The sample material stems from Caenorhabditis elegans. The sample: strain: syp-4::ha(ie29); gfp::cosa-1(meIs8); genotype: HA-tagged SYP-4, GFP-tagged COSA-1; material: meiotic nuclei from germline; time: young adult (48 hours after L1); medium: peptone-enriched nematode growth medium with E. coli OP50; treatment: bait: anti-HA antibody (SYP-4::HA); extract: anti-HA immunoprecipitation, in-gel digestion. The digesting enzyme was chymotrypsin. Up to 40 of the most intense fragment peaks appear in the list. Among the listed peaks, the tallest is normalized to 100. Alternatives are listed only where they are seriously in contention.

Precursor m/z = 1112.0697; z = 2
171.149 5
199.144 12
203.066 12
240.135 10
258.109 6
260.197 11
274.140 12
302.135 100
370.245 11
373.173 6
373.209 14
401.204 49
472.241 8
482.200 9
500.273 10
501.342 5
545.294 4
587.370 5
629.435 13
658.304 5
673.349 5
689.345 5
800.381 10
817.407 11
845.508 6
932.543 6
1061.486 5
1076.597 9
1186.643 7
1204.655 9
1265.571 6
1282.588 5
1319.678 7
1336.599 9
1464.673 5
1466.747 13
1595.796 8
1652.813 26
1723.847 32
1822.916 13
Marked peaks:
| m/z | ion |
|---|---|
| 171.149 | VV-CO internal |
| 199.144 | VV internal |
| 203.066 | b2 |
| 258.109 | AGE internal |
| 260.197 | y2 |
| 274.140 | a3 |
| 302.135 | b3 |
| 370.245 | y3-H2O |
| 373.209 | a4 |
| 401.204 | b4 |
| 500.273 | b5 |
| 501.342 | y4 |
| 629.435 | y5 |
| 845.508 | y7 |
| 932.543 | y8 |
| 1076.597 | y10 |
| 1186.643 | y11-H2O |
| 1204.655 | y11 |
| 1319.678 | y12 |
| 1466.747 | y13 |
| 1595.796 | y14 |
| 1652.813 | y15 |
| 1723.847 | y16 |
| 1822.916 | y17 |
Putative peptide: SDVVVAGEFDQGSSSEKIQKL (confidence 0.90)
Elemental formula: C95H155N25O36
Calculated mass: 2222.1067 Da
Precursor error: +8.2 ppm
Share of listed intensity explained: 79%
Cleavages seen: 15 of 20
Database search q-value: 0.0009
Source protein: Chymotrypsinogen A (P00766)
Protein positions: 63-83
Cleavage: one end was not made by the enzyme
Order not shown by the fragments: S1-D2, G12-S13, S15-E16, I18-Q19, K20-L21